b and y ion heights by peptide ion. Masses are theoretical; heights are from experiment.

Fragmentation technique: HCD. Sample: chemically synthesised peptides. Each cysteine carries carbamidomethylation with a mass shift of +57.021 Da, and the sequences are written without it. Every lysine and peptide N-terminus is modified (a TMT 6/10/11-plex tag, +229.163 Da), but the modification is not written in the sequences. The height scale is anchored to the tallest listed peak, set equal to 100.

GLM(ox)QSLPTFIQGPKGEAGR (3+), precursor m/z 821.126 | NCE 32
- moz:1000.57 | i:33.3 | assignment:y8
- moz:875.49 | i:66.7 | assignment:b6
- moz:793.95 | i:100.0 | assignment:y13²⁺
- moz:303.18 | i:66.7 | assignment:y3

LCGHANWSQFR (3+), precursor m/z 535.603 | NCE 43
- moz:908.44 | i:21.0 | assignment:y7
- moz:882.45 | i:3.0 | assignment:b6
- moz:837.40 | i:26.0 | assignment:y6
- moz:768.40 | i:3.0 | assignment:b5
- moz:723.36 | i:21.0 | assignment:y5
- moz:697.37 | i:9.0 | assignment:b4
- moz:560.31 | i:100.0 | assignment:b3
- moz:537.28 | i:39.0 | assignment:y4
- moz:534.77 | i:1.0 | assignment:b7²⁺
- moz:503.28 | i:64.0 | assignment:b2
- moz:450.25 | i:9.0 | assignment:y3
- moz:441.73 | i:11.0 | assignment:b6²⁺
- moz:384.70 | i:8.0 | assignment:b5²⁺
- moz:349.19 | i:49.0 | assignment:b4²⁺
- moz:343.25 | i:29.0 | assignment:b1
- moz:322.19 | i:11.0 | assignment:y2
- moz:175.12 | i:29.0 | assignment:y1

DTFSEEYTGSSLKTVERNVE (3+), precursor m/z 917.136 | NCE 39
- moz:1547.86 | i:13.0 | assignment:y12
- moz:1203.11 | i:8.0 | assignment:y19²⁺
- moz:1152.58 | i:8.0 | assignment:y18²⁺
- moz:1117.07 | i:8.0 | assignment:b16²⁺
- moz:1101.49 | i:26.0 | assignment:b7
- moz:971.01 | i:11.0 | assignment:y15²⁺
- moz:952.49 | i:16.0 | assignment:b13²⁺
- moz:938.43 | i:93.0 | assignment:b6
- moz:906.49 | i:9.0 | assignment:y14²⁺
- moz:846.43 | i:23.0 | assignment:y7
- moz:824.96 | i:7.0 | assignment:y13²⁺
- moz:809.39 | i:65.0 | assignment:b5
- moz:774.43 | i:13.0 | assignment:y12²⁺
- moz:745.38 | i:14.0 | assignment:y6
- moz:702.41 | i:16.0 | assignment:y10²⁺
- moz:680.35 | i:44.0 | assignment:b4
- moz:646.32 | i:14.0 | assignment:y5
- moz:593.31 | i:48.0 | assignment:b3
- moz:517.27 | i:41.0 | assignment:y4
- moz:446.24 | i:52.0 | assignment:b2
- moz:345.20 | i:100.0 | assignment:b1
- moz:148.06 | i:8.0 | assignment:y1

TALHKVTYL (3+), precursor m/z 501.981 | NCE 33
- moz:852.54 | i:11.1 | assignment:y5
- moz:686.92 | i:8.3 | assignment:b8²⁺
- moz:652.40 | i:5.6 | assignment:b4
- moz:605.39 | i:38.9 | assignment:b7²⁺
- moz:554.87 | i:52.8 | assignment:b6²⁺
- moz:515.34 | i:86.1 | assignment:b3
- moz:505.33 | i:100.0 | assignment:b5²⁺
- moz:495.30 | i:8.3 | assignment:y6²⁺
- moz:402.26 | i:27.8 | assignment:b2
- moz:396.21 | i:5.6 | assignment:y3
- moz:331.22 | i:5.6 | assignment:b1
- moz:326.70 | i:91.6 | assignment:b4²⁺
- moz:295.17 | i:36.1 | assignment:y2
- moz:132.10 | i:5.6 | assignment:y1

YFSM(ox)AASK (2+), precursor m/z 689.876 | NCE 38
- moz:1003.48 | i:2.0 | assignment:b7
- moz:986.52 | i:3.0 | assignment:y7
- moz:916.44 | i:3.0 | assignment:b6
- moz:845.41 | i:2.0 | assignment:b5
- moz:839.45 | i:5.0 | assignment:y6
- moz:774.37 | i:3.0 | assignment:b4
- moz:752.42 | i:2.0 | assignment:y5
- moz:627.33 | i:28.0 | assignment:b3
- moz:605.38 | i:36.0 | assignment:y4
- moz:540.30 | i:38.0 | assignment:b2
- moz:534.34 | i:35.0 | assignment:y3
- moz:463.31 | i:42.0 | assignment:y2
- moz:393.23 | i:100.0 | assignment:b1
- moz:376.28 | i:44.0 | assignment:y1

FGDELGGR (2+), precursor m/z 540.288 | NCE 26
- moz:905.46 | i:15.0 | assignment:b7
- moz:848.44 | i:13.0 | assignment:b6
- moz:791.41 | i:18.0 | assignment:b5
- moz:703.34 | i:15.0 | assignment:y7
- moz:678.33 | i:47.0 | assignment:b4
- moz:646.32 | i:2.0 | assignment:y6
- moz:549.29 | i:100.0 | assignment:b3
- moz:434.26 | i:3.0 | assignment:b2
- moz:402.25 | i:64.0 | assignment:y4
- moz:377.24 | i:16.0 | assignment:b1
- moz:289.16 | i:5.0 | assignment:y3
- moz:232.14 | i:3.0 | assignment:y2
- moz:175.12 | i:22.0 | assignment:y1

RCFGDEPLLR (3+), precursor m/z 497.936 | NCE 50
- moz:994.46 | i:2.0 | assignment:b6
- moz:946.50 | i:2.0 | assignment:y8
- moz:865.42 | i:14.0 | assignment:b5
- moz:799.43 | i:3.0 | assignment:y7
- moz:750.39 | i:4.0 | assignment:b4
- moz:742.41 | i:1.0 | assignment:y6
- moz:627.38 | i:7.0 | assignment:y5
- moz:546.26 | i:1.0 | assignment:b7²⁺
- moz:498.34 | i:33.0 | assignment:y4
- moz:497.73 | i:9.0 | assignment:b6²⁺
- moz:433.21 | i:100.0 | assignment:b5²⁺
- moz:401.29 | i:14.0 | assignment:y3
- moz:386.27 | i:10.0 | assignment:b1
- moz:375.70 | i:6.0 | assignment:b4²⁺
- moz:347.19 | i:1.0 | assignment:b3²⁺
- moz:288.20 | i:14.0 | assignment:y2
- moz:273.65 | i:5.0 | assignment:b2²⁺
- moz:249.67 | i:1.0 | assignment:y4²⁺
- moz:193.64 | i:10.0 | assignment:b1²⁺
- moz:175.12 | i:75.0 | assignment:y1

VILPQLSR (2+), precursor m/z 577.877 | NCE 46
- moz:826.51 | i:17.0 | assignment:y7
- moz:780.52 | i:12.0 | assignment:b5
- moz:713.43 | i:11.0 | assignment:y6
- moz:652.46 | i:2.0 | assignment:b4
- moz:600.35 | i:30.0 | assignment:y5
- moz:555.41 | i:100.0 | assignment:b3
- moz:503.29 | i:3.0 | assignment:y4
- moz:442.32 | i:89.0 | assignment:b2
- moz:375.24 | i:7.0 | assignment:y3
- moz:357.22 | i:1.0 | assignment:y6²⁺
- moz:329.24 | i:72.0 | assignment:b1
- moz:262.15 | i:9.0 | assignment:y2
- moz:175.12 | i:49.0 | assignment:y1

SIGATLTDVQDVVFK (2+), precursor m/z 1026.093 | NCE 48
- moz:1330.71 | i:5.0 | assignment:b11
- moz:1087.62 | i:4.0 | assignment:b9
- moz:988.55 | i:36.0 | assignment:b8
- moz:873.52 | i:6.0 | assignment:b7
- moz:772.48 | i:14.0 | assignment:b6
- moz:721.48 | i:10.0 | assignment:y4
- moz:659.39 | i:42.0 | assignment:b5
- moz:622.41 | i:11.0 | assignment:y3
- moz:558.34 | i:57.0 | assignment:b4
- moz:523.34 | i:35.0 | assignment:y2
- moz:487.31 | i:65.0 | assignment:b3
- moz:430.29 | i:34.0 | assignment:b2
- moz:376.28 | i:37.0 | assignment:y1
- moz:317.20 | i:100.0 | assignment:b1

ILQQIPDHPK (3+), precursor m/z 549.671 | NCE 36
- moz:1037.62 | i:12.0 | assignment:b7
- moz:825.54 | i:21.0 | assignment:b5
- moz:822.47 | i:28.0 | assignment:y5
- moz:725.41 | i:5.0 | assignment:y4
- moz:712.46 | i:61.0 | assignment:b4
- moz:652.88 | i:1.0 | assignment:y9²⁺
- moz:610.39 | i:16.0 | assignment:y3
- moz:587.84 | i:3.0 | assignment:b8²⁺
- moz:584.40 | i:37.0 | assignment:b3
- moz:473.33 | i:100.0 | assignment:y2
- moz:468.28 | i:2.0 | assignment:y6²⁺
- moz:456.34 | i:23.0 | assignment:b2
- moz:411.74 | i:16.0 | assignment:y5²⁺
- moz:376.28 | i:13.0 | assignment:y1
- moz:363.21 | i:2.0 | assignment:y4²⁺
- moz:343.25 | i:11.0 | assignment:b1
- moz:305.70 | i:13.0 | assignment:y3²⁺
- moz:237.17 | i:5.0 | assignment:y2²⁺

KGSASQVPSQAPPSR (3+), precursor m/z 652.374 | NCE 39
- moz:1153.60 | i:1.0 | assignment:y11
- moz:1116.68 | i:4.0 | assignment:b7
- moz:1017.61 | i:7.0 | assignment:b6
- moz:938.51 | i:4.0 | assignment:y9
- moz:891.00 | i:1.0 | assignment:b14²⁺
- moz:889.55 | i:3.0 | assignment:b5
- moz:839.44 | i:46.0 | assignment:y8
- moz:802.52 | i:1.0 | assignment:b4
- moz:750.43 | i:3.0 | assignment:b11²⁺
- moz:742.38 | i:9.0 | assignment:y7
- moz:714.91 | i:3.0 | assignment:b10²⁺
- moz:655.35 | i:4.0 | assignment:y6
- moz:650.88 | i:3.0 | assignment:b9²⁺
- moz:587.43 | i:2.0 | assignment:b1
- moz:558.84 | i:43.0 | assignment:b7²⁺
- moz:527.29 | i:9.0 | assignment:y5
- moz:509.31 | i:100.0 | assignment:b6²⁺
- moz:456.26 | i:22.0 | assignment:y4
- moz:445.28 | i:15.0 | assignment:b5²⁺
- moz:420.22 | i:8.0 | assignment:y8²⁺
- moz:401.76 | i:6.0 | assignment:b4²⁺
- moz:366.24 | i:5.0 | assignment:b3²⁺
- moz:359.20 | i:3.0 | assignment:y3
- moz:322.73 | i:1.0 | assignment:b2²⁺
- moz:294.22 | i:2.0 | assignment:b1²⁺
- moz:228.63 | i:1.0 | assignment:y4²⁺
- moz:175.12 | i:6.0 | assignment:y1

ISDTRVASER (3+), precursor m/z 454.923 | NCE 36
- moz:594.82 | i:2.0 | assignment:b9²⁺
- moz:561.30 | i:7.0 | assignment:y5
- moz:545.31 | i:40.0 | assignment:b3
- moz:530.30 | i:1.0 | assignment:b8²⁺
- moz:510.76 | i:1.0 | assignment:y9²⁺
- moz:462.23 | i:6.0 | assignment:y4
- moz:430.29 | i:3.0 | assignment:b2
- moz:409.73 | i:100.0 | assignment:y7²⁺
- moz:401.73 | i:2.0 | assignment:b5²⁺
- moz:391.19 | i:2.0 | assignment:y3
- moz:359.20 | i:1.0 | assignment:y6²⁺
- moz:343.25 | i:3.0 | assignment:b1
- moz:175.12 | i:9.0 | assignment:y1